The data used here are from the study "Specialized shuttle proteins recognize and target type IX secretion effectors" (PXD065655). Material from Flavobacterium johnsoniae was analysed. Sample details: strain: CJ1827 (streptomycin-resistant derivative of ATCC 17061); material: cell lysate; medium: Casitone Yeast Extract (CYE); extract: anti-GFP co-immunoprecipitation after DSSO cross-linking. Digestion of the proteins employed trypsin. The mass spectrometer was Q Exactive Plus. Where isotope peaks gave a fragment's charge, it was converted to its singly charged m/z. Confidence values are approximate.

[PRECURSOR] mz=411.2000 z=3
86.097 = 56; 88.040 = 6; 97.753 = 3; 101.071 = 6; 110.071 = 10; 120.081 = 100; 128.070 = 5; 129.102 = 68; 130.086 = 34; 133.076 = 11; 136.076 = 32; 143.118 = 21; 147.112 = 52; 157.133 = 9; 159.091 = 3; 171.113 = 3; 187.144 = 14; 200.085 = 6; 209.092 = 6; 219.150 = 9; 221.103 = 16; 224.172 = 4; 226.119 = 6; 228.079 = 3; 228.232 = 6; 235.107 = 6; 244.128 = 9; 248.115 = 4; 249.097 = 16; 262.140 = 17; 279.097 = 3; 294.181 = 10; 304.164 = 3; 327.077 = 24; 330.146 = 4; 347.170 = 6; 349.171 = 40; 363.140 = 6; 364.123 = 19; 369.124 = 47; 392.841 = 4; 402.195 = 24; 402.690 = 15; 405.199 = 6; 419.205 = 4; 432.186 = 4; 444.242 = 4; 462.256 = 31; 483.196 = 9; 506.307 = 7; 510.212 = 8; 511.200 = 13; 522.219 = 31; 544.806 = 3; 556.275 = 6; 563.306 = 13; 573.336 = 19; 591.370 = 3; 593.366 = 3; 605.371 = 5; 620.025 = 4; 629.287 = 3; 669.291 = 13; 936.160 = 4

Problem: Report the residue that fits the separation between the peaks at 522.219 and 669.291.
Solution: The gap amounts to 147.072; the matching residue is phenylalanine (F) at residue mass 147.068.

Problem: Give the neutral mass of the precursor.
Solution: 1230.578 Da, which is the difference m/z − 1.00728 multiplied by 3.

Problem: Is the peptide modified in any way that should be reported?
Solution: Modifications to report: none.

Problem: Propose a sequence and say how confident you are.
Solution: DKYDFTLSDK, almost certain

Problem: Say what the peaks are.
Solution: {"imm L/I": 86.097, "a1": 88.040, "imm F": 120.081, "y1-H2O": 129.102, "y1-NH3": 130.086, "imm Y": 136.076, "y1": 147.112, "b2-H2O": 226.119, "b2": 244.128, "y2": 262.140, "internal YD": 279.097, "y6-NH3^2": 347.170, "y3": 349.171, "p-H2O^3": 405.199, "y4-H2O": 444.242, "y4": 462.256, "b4": 522.219, "y5": 563.306, "b5": 669.291}

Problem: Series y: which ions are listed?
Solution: y1, y2, y3, y4 and y5.

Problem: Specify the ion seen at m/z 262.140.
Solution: What appears at m/z 262.140 is y2, namely the last 2 residues (DK), charge 1+.

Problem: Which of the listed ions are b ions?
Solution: b2, b4 and b5.